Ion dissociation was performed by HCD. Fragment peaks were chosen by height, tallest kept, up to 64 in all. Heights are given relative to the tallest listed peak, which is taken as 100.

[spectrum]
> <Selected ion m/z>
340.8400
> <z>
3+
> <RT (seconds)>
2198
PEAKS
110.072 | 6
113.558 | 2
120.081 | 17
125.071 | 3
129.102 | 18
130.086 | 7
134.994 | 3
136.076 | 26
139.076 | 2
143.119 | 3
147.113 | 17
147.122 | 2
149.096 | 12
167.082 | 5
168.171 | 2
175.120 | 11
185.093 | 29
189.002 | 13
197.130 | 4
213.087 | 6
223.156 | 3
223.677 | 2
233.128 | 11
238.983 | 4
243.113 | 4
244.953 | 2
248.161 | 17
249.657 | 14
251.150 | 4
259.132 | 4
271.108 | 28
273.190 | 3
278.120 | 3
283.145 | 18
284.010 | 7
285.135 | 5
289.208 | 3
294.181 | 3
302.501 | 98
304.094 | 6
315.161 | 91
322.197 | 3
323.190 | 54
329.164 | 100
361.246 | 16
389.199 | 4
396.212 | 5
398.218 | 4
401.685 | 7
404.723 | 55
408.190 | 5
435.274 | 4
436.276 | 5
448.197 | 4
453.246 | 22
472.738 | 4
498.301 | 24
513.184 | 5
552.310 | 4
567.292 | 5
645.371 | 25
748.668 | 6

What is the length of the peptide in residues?
Number of residues: 8.

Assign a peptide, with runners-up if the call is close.
DPYFHITK
Certainty: probable

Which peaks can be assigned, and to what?
110.072 = H immonium, 120.081 = F immonium, 129.102 = y1-18, 130.086 = y1-17, 136.076 = Y immonium, 147.113 = y1, 185.093 = a2, 213.087 = b2, 248.161 = y2, 249.657 = y4^2, 302.501 = y7^3, 323.190 = y5^2, 361.246 = y3, 396.212 = y6-17^2, 398.218 = FHI internal, 404.723 = y6^2, 408.190 = PYF internal, 448.197 = YFH internal, 453.246 = y7^2, 498.301 = y4, 645.371 = y5